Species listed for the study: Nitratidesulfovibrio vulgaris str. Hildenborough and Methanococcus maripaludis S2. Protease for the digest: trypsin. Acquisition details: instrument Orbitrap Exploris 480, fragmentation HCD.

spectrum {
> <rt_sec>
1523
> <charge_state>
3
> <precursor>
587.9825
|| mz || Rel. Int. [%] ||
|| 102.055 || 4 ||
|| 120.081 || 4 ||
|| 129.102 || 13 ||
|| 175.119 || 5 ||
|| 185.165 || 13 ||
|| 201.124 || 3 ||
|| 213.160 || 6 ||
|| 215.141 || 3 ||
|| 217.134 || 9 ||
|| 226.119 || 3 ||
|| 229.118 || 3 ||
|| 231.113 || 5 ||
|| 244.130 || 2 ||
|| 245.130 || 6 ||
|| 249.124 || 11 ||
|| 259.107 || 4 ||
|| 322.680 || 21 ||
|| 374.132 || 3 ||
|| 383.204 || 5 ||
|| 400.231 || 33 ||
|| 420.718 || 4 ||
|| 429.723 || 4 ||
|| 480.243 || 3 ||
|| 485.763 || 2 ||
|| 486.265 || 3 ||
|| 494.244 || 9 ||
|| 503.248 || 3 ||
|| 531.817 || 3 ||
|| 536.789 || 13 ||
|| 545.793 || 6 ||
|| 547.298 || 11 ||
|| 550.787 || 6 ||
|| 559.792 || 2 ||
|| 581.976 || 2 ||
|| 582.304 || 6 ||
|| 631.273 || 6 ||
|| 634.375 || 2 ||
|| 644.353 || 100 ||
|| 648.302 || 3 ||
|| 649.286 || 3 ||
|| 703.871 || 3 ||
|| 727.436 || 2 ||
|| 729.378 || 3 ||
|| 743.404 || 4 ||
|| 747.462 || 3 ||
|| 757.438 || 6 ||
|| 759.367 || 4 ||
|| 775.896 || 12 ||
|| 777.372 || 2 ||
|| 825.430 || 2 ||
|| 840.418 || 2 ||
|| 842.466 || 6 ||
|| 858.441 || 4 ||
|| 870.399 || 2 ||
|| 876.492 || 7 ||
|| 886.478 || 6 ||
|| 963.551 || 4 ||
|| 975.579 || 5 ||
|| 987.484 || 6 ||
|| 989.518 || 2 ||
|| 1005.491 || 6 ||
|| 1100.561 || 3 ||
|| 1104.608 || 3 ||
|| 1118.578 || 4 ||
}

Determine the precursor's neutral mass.
It is 1760.926 Da, since (m/z − 1.00728) × 3 gives that value.

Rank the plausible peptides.
EFDKEKVEIPFPQR (99%)

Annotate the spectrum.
[(175.119, "y1"), (400.231, "y3"), (547.298, "y4"), (644.353, "y5"), (322.680, "y5 2+"), (757.438, "y6"), (886.478, "y7"), (743.404, "y12 2+"), (649.286, "b5"), (777.372, "b6"), (1005.491, "b8"), (503.248, "b8 2+"), (1118.578, "b9"), (559.792, "b9 2+"), (383.204, "y3-NH3"), (259.107, "b2-H2O"), (374.132, "b3-H2O"), (631.273, "b5-H2O"), (759.367, "b6-H2O"), (858.441, "b7-H2O"), (429.723, "b7-H2O 2+"), (987.484, "b8-H2O"), (494.244, "b8-H2O 2+"), (1100.561, "b9-H2O"), (550.787, "b9-H2O 2+"), (102.055, "a1"), (249.124, "a2"), (581.976, "p-H2O 3+"), (582.304, "p-NH3 3+"), (201.124, "internal-VE-CO"), (217.134, "internal-PF-CO"), (226.119, "internal-PQ"), (229.118, "internal-VE"), (244.130, "internal-DK"), (245.130, "internal-PF"), (120.081, "Imm-F")]

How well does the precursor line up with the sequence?
Since the calculated m/z is 587.9772, the error works out to +9.0 ppm.